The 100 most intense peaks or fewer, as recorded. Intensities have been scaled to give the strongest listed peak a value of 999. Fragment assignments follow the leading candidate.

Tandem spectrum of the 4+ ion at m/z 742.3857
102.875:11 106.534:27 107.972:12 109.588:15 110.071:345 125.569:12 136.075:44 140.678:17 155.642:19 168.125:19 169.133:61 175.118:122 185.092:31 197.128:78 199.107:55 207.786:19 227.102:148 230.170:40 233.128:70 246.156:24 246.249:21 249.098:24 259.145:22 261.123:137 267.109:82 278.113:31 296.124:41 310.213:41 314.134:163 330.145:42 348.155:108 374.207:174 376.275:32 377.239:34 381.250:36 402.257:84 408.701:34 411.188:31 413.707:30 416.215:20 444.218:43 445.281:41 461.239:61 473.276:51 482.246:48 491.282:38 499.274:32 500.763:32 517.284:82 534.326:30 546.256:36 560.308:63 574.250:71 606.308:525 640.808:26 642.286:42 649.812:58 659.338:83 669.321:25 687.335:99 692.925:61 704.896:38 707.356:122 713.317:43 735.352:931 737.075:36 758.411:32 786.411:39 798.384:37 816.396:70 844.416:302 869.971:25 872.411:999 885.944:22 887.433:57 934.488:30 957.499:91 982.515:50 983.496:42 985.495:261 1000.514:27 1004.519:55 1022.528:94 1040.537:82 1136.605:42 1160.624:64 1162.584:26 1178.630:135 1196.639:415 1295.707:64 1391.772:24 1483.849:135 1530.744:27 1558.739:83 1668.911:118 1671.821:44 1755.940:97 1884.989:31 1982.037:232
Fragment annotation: 872.411 = b5, 735.352 = b4, 606.308 = b3, 1196.639 = y11, 110.071 = imm(H), 844.416 = a5, 985.495 = b6, 1982.037 = y18, 374.207 = internal-PYL, 314.134 = internal-PES, 227.102 = internal-PE, 261.123 = internal-PY, 1178.630 = y11-H2O, 175.118 = y1, 707.356 = a4, 1668.911 = y15, 348.155 = internal-SPY, 687.335 = internal-PESPYL, 1755.940 = y16, 957.499 = a6, 402.257 = y3, 1558.739 = b11, 267.109 = internal-EH, 517.284 = y4, 197.128 = internal-VP, 574.250 = internal-PESPY, 233.128 = internal-PY-CO, 816.396 = y7, 1295.707 = y12, 461.239 = internal-SPYL, 169.133 = internal-VP-CO, 649.812 = b9++, 887.433 = y8, 199.107 = internal-PE-CO, 473.276 = b2-H2O, 982.515 = y9-H2O, 136.075 = imm(Y), 1671.821 = b12, 444.218 = y8++, 330.145 = internal-SPY-H2O, 983.496 = y9-NH3, 642.286 = internal-PSDDAR, 310.213 = internal-LVP, 296.124 = internal-PES-H2O, 230.170 = intact tag, 491.282 = b2, 704.896 = y13++, 798.384 = y7-H2O, 381.250 = internal-PVIA, 377.239 = b1, 408.701 = y7++, 499.274 = y4-H2O, 500.763 = y9++, 1884.989 = y17, 185.092 = internal-SP, 411.188 = internal-PESP, 1530.744 = a11, 1000.514 = y9, 640.808 = b9-H2O++, 1391.772 = y13-NH3, 249.098 = internal-EH-H2O, 885.944 = b13++, 259.145 = y4++
Suggested sequence: (+229.16)-FNDEHIPESPYLVPVIAPSDDARR (99%)
Modifications: a TMT 6/10/11-plex tag on the N-terminus | Chemical formula: C130[13C]4H205N34[15N]O41 | Intensity explained: 84% | Backbone bonds with an ion: 18 of 23 | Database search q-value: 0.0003 | From protein: Filamin B (FLNB, A0A8C0PEU4) | Protein positions: 2297-2320 | Protein's organism: Canis lupus

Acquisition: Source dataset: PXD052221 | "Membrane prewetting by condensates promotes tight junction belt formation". The sample was obtained from Canis lupus familiaris. Recorded for this sample: strain: MDCK-II. The peptides come from proteins digested with trypsin. The mass spectrometer used for acquisition was Orbitrap Fusion Lumos.